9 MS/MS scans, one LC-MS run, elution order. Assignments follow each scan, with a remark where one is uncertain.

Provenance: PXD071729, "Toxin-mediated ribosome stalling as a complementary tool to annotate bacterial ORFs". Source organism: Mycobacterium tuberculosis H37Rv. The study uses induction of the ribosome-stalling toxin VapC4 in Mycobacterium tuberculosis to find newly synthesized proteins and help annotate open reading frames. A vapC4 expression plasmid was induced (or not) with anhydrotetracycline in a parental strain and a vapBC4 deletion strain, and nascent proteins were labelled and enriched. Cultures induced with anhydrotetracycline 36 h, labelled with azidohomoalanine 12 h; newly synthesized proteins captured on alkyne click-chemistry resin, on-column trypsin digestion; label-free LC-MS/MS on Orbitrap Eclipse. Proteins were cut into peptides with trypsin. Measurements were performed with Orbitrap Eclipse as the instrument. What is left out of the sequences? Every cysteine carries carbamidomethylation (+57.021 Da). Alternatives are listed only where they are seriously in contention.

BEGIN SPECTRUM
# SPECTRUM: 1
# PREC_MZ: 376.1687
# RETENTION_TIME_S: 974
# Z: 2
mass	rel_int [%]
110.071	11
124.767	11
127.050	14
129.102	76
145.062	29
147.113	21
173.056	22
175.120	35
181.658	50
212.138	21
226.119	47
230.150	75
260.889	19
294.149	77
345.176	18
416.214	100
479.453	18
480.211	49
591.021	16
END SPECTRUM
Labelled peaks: 147.113 (y1 +K), 294.149 (y2 +M(+15.99)), 480.211 (y4 +AD), 173.056 (b2 +DG), 129.102 (y1-H2O), 230.150 (y2-CH4SO), 345.176 (y3-CH4SO), 416.214 (y4-CH4SO), 145.062 (a2)
ID: DGVADM(+15.99)K (0.85)
Modified residues: oxidation on M6; Precursor error: +1.4 ppm; Matched intensity: 66%

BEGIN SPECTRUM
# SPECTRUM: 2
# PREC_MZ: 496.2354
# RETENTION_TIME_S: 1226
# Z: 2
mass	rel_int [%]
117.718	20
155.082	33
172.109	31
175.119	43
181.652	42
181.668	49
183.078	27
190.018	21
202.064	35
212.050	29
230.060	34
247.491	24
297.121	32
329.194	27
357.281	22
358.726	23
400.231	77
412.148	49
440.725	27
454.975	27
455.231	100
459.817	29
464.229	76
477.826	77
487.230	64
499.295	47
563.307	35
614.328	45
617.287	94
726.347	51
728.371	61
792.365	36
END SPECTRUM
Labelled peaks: 175.119 (y1 +R), 464.229 (y4 +AAM(+15.99)), 563.307 (y5 +V), 792.365 (y7 +ND), 329.194 (y3-CH4SO), 400.231 (y4-CH4SO), 499.295 (y5-CH4SO), 614.328 (y6-CH4SO), 728.371 (y7-CH4SO), 183.078 (b2-NH3), 297.121 (b3-NH3), 412.148 (b4-NH3), 172.109 (a2), 487.230 (precursor-H2O^2)
ID: QANDVAAM(+15.99)R (0.85)
Modified residues: oxidation on M8; Precursor error: +1.0 ppm; Matched intensity: 47%

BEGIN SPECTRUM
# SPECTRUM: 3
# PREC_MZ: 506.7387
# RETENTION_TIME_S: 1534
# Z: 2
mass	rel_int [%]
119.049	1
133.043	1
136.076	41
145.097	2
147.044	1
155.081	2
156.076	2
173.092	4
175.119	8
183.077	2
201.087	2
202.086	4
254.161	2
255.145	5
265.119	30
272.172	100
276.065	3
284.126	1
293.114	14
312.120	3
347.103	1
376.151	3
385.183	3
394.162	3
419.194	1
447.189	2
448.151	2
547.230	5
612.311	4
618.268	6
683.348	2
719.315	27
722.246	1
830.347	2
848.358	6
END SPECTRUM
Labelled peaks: no ion series assigned
ID: not identified
Some peaks fit a peptide that may have been co-isolated: YETACDPR (2+, m/z 506.21): 175.119 (y1), 272.172 (y2), 293.114 (b2), 394.162 (b3), 547.230 (y4), 618.268 (y5), 719.315 (y6), 848.358 (y7)

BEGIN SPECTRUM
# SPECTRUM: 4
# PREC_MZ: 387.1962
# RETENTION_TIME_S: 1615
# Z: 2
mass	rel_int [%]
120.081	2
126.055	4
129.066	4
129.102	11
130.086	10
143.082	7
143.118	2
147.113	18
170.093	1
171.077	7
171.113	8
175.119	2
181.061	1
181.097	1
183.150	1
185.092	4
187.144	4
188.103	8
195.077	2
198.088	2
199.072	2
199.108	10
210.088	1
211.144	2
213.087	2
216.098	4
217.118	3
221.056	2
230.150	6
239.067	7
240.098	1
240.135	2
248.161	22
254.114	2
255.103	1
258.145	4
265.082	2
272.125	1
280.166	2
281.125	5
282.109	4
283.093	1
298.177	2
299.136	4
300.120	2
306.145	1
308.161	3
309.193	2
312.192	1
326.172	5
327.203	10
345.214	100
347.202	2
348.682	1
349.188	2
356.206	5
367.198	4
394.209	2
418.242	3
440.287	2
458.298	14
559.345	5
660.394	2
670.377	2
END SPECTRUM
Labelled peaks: no ion series assigned
ID: no confident match

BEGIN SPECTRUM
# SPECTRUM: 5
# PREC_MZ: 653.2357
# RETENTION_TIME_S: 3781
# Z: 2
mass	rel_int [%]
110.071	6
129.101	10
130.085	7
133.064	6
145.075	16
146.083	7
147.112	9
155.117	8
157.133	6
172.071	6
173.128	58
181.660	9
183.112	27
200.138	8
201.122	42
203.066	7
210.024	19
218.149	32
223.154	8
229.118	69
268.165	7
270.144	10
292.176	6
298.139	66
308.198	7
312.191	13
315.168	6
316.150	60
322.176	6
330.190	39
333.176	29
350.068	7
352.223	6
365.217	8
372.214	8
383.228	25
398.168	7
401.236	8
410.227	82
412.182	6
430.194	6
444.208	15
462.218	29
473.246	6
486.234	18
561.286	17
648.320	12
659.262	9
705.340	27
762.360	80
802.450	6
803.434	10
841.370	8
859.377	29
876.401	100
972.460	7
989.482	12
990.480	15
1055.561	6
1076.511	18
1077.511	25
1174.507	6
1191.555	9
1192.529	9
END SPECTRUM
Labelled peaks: no ion series assigned
ID: unassigned
Some peaks fit a peptide that may have been co-isolated: LDSINGGSVEDAK (2+, m/z 652.82): 147.112 (y1), 218.149 (y2), 229.118 (b2), 316.150 (b3), 333.176 (y3), 462.218 (y4), 561.286 (y5), 648.320 (y6), 705.340 (y7), 762.360 (y8), 876.401 (y9), 972.460 (b10), 1191.555 (y12)

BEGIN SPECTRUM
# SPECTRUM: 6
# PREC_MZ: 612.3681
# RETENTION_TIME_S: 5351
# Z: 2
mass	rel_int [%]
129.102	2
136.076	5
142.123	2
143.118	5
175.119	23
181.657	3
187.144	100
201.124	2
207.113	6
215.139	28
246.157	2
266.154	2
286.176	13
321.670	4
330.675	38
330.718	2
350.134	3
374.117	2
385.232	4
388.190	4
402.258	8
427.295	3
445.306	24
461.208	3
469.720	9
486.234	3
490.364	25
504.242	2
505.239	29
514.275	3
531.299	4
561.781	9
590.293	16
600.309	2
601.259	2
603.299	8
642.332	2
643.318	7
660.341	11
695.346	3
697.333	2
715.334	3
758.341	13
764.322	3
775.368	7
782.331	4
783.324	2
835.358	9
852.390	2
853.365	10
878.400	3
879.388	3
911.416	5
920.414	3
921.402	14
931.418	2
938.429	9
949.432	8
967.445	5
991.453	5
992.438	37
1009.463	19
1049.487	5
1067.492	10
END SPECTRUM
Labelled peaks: no ion series assigned
ID: no peptide assigned
Some peaks fit a peptide that may have been co-isolated: TIAYDEEARR (2+, m/z 612.31): 175.119 (y1), 215.139 (b2), 286.176 (b3), 402.258 (y3), 531.299 (y4), 660.341 (y5), 775.368 (y6), 938.429 (y7), 1009.463 (y8), 1049.487 (b9)

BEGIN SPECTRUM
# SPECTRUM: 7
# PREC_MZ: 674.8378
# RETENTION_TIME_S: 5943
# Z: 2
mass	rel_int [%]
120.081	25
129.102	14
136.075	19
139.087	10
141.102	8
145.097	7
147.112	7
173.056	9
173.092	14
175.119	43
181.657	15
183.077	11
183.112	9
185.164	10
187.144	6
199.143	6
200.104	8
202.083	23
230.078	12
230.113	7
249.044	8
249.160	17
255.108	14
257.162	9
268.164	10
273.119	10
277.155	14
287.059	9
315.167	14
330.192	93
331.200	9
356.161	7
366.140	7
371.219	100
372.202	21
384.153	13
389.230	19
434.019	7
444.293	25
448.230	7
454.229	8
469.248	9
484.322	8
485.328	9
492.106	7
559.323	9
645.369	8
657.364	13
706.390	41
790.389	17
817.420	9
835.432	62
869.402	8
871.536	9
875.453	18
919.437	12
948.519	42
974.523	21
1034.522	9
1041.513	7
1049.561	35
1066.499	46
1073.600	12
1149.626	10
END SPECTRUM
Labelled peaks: no ion series assigned
ID: unknown

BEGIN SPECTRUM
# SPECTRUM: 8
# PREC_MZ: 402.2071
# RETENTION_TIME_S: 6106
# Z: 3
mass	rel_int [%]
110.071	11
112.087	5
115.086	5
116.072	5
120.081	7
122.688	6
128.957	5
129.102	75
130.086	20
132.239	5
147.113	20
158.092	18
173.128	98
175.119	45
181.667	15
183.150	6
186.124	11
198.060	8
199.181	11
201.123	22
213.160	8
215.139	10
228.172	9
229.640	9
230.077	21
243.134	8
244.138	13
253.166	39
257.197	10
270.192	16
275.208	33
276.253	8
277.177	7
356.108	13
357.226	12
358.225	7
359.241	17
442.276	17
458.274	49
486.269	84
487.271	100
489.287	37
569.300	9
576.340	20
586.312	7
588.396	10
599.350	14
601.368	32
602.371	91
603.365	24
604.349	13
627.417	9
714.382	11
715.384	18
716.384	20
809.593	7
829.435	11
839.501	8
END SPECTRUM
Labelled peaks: no ion series assigned
ID: no peptide assigned

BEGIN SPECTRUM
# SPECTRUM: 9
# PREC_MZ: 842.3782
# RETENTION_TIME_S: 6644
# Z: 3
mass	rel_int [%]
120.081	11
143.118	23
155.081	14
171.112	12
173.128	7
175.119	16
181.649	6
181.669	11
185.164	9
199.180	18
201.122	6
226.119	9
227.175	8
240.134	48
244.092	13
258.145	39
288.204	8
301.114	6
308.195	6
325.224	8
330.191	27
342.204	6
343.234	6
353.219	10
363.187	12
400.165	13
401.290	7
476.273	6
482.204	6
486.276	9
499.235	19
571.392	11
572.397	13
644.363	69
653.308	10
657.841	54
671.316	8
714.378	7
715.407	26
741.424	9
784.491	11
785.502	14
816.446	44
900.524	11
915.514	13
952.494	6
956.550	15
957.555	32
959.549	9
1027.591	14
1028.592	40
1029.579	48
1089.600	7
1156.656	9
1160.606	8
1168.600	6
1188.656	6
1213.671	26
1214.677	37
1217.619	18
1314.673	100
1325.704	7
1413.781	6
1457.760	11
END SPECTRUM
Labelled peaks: no ion series assigned
ID: not identified
Some peaks fit a peptide that may have been co-isolated: LLDQGQAGDNVGLLLR (2+, m/z 841.47): 175.119 (y1), 227.175 (b2), 288.204 (y2), 342.204 (b3), 401.290 (y3), 571.392 (y5), 956.550 (y9), 1027.591 (y10)